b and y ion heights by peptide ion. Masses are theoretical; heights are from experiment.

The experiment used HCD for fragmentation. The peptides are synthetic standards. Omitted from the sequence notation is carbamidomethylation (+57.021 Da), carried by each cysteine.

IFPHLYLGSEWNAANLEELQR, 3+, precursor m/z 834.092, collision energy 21
175.12	22	y1
261.16	9	b2
303.18	22	y2
394.22	2	y6++
416.26	21	y3
451.24	8	y7++
486.76	8	y8++
495.27	2	b4
522.28	11	y9++
545.30	39	y4
579.30	19	y10++
608.36	6	b5
672.34	40	y11++
674.35	92	y5
729.36	54	b12++
736.86	2	y12++
764.88	98	b13++
771.42	13	b6
780.38	2	y13++
787.43	50	y6
800.40	46	b14++
808.89	6	y14++
857.42	38	b15++
865.43	4	y15++
884.50	19	b7
901.47	100	y7
913.96	45	b16++
941.52	4	b8
946.96	2	y16++
972.51	88	y8
978.49	16	b17++
1028.56	7	b9
1043.01	11	b18++
1043.55	49	y9
1099.55	6	b19++
1120.56	8	y19++
1157.60	57	b10
1163.58	9	b20++
1343.68	17	b11
1457.72	6	b12
1528.76	4	b13
1599.80	4	b14

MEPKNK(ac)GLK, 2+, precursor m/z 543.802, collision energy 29
147.11	6	y1
261.09	16	b2
317.22	2	y3
365.23	2	y6++
413.76	100	y7++
478.28	1	y8++
487.32	1	y4
601.37	6	y5
729.46	3	y6
826.51	40	y7
955.56	2	y8

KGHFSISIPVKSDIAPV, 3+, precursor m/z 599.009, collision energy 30
118.09	2	y1
186.12	1	b2
215.14	100	y2
286.18	4	y3
323.18	2	b3
379.20	3	b7++
435.75	3	b8++
463.27	3	y9++
470.25	3	b4
484.27	2	b9++
557.28	2	b5
641.37	3	b12++
670.37	5	b6
698.88	7	b13++
729.41	2	y7
755.42	4	b14++
757.40	8	b7
790.94	14	b15++
870.48	25	b8
925.54	6	y9
1066.60	8	b10

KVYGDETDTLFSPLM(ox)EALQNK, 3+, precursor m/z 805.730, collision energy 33
147.11	13	y1
228.17	7	b2
261.16	54	y2
389.21	24	y3
391.23	8	b3
448.26	2	b4
454.70	2	b8++
481.75	8	y8++
502.30	38	y4
505.23	25	b9++
530.28	100	y9++
563.28	15	b5
573.34	37	y5
573.79	28	y10++
678.82	3	b12++
692.33	14	b6
702.38	40	y6
793.37	13	b7
849.41	52	y7
908.40	34	b8
962.50	23	y8
1009.45	76	b9
1059.55	81	y9
1122.53	90	b10
1146.58	41	y10
1269.60	16	b11
1293.65	19	y11
1356.63	17	b12

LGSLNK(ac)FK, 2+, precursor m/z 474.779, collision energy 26
147.11	10	y1
171.11	30	b2
258.14	15	b3
294.18	13	y2
371.23	3	b4
389.73	8	y6++
464.29	10	y3
578.33	35	y4
691.41	18	y5
778.45	48	y6
835.47	100	y7

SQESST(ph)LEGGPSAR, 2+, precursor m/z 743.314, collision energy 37
175.12	17	y1
216.10	92	b2
246.16	6	y2
333.19	2	y3
345.14	30	b3
430.24	19	y4
432.17	10	b4
487.26	20	y5
544.28	100	y6
673.33	85	y7
786.41	37	y8
1141.49	6	y11
1270.53	2	y12

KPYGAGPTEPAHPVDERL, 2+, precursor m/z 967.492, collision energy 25
226.15	8	b2
288.20	10	y2
389.22	8	b3
417.25	100	y3
446.24	4	b4
517.28	21	b5
532.27	4	y4
728.39	51	y6
744.88	3	y14++
772.40	6	b8
773.39	14	y15++
854.92	62	y16++
865.45	12	y7
901.44	49	b9
901.94	19	b17++
903.44	77	y17++
1033.54	47	y9
1069.53	6	b11
1162.59	5	y10
1206.59	25	b12
1360.69	9	y12
1417.71	9	y13
1517.74	10	b15

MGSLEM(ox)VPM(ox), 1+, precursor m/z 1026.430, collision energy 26
166.05	4	y1
263.11	36	y2
276.10	2	b3
362.17	9	y3
389.19	2	b4
509.21	7	y4
518.23	8	b5
638.25	2	y5
665.26	28	b6
751.34	1	y6
764.33	100	b7

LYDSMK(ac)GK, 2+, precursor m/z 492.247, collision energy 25
204.13	3	y2
277.15	19	b2
374.24	4	y3
392.18	6	b3
435.70	3	y7++
505.28	4	y4
592.31	16	y5
707.34	100	y6
870.40	30	y7

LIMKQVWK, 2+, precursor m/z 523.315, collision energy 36
147.11	31	y1
227.18	38	b2
333.19	37	y2
344.71	3	y5++
358.22	2	b3
410.23	16	y6++
432.26	24	y3
466.77	12	y7++
486.31	2	b4
560.32	29	y4
614.37	13	b5
688.41	44	y5
713.44	13	b6
819.45	100	y6
899.52	1	b7
932.54	15	y7

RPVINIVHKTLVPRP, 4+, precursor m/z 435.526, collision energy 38
116.07	4	y1
185.12	3	y3++
254.16	46	b2
272.17	29	y2
290.68	2	b5++
353.23	87	b3
369.22	100	y3
387.25	1	y10+++
465.29	9	b8++
466.31	29	b4
468.29	15	y4
474.29	21	y8++
523.83	5	y9++
579.86	6	b10++
580.36	52	b5
581.38	28	y5
637.39	4	y11++
682.42	41	y6
693.44	12	b6
792.51	9	b7
810.52	26	y7
812.51	3	b14++
929.57	3	b8
947.58	9	y8
1046.65	3	y9

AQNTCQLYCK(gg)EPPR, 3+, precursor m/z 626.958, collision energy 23
175.12	3	y1
200.10	39	b2
314.15	6	b3
369.22	38	y3
370.71	3	y5++
450.72	10	y6++
498.27	7	y4
532.25	15	y7++
588.80	5	y8++
652.82	5	y9++
732.84	20	y10++
740.40	8	y5
783.36	24	y11++
816.37	6	b7
840.39	100	y12++
900.44	12	y6
1063.50	12	y7
1176.58	3	y8

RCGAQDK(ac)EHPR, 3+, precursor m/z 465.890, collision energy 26
175.12	20	y1
205.12	25	y3++
269.64	5	y4++
272.17	100	y2
354.69	50	y5++
374.16	6	b3
409.23	63	y3
412.21	17	y6++
429.70	17	b7++
445.20	28	b4
538.27	62	y4
562.75	36	b9++
573.26	23	b5
688.28	45	b6
708.38	9	y5
823.41	21	y6
858.39	14	b7
987.43	28	b8

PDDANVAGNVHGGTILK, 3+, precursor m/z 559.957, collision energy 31
147.11	75	y1
213.09	54	b2
260.20	40	y2
328.11	84	b3
363.22	46	y7++
373.28	5	y3
399.15	32	b4
412.75	11	y8++
469.77	6	y9++
498.29	35	y10++
513.19	45	b5
531.35	11	y5
533.80	100	y11++
545.75	7	b11++
574.26	3	b12++
583.34	43	y12++
588.37	80	y6
602.77	6	b13++
612.26	48	b6
640.36	32	y13++
653.29	41	b14++
675.88	28	y14++
683.30	10	b7
709.84	11	b15++
725.43	99	y7
733.39	40	y15++
740.32	8	b8
790.90	53	y16++
824.50	20	y8
854.36	16	b9
938.54	15	y9
953.43	11	b10
995.56	63	y10
1066.60	83	y11
1165.67	12	y12
1279.71	4	y13
1418.67	2	b15